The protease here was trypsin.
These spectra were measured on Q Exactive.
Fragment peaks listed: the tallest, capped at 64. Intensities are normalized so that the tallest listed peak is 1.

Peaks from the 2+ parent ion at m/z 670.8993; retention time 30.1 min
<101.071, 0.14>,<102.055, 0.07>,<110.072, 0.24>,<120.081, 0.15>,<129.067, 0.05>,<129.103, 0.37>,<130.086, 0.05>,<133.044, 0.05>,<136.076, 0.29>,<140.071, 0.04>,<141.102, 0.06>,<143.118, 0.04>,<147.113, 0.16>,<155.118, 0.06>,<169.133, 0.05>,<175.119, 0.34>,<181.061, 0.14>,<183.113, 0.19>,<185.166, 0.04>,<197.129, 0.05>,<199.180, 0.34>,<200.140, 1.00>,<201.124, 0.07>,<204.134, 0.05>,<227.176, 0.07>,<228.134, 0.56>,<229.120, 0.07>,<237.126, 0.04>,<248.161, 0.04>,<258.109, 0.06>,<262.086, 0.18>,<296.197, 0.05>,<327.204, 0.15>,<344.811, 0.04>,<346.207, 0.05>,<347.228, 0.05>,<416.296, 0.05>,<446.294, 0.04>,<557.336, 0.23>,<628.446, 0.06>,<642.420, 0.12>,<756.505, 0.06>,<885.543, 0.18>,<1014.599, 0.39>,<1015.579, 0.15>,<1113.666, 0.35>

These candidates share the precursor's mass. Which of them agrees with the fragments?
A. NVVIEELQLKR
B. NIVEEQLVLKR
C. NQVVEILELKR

NIVEEQLVLKR, choice B. The number of matched b and y ions is 2 for A, 10 for B and 2 for C.

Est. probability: 0.99
Identified fragments: 101.07 (imm. Q), 102.06 (imm. E), 175.12 (y1), 200.14 (a2), 201.12 (internal-VE-CO), 228.13 (b2), 229.12 (internal-VE), 258.11 (internal-EQ), 327.20 (b3), 416.30 (y3), 557.34 (y9^2+), 628.45 (y5), 756.51 (y6), 885.54 (y7), 1014.60 (y8), 1113.67 (y9)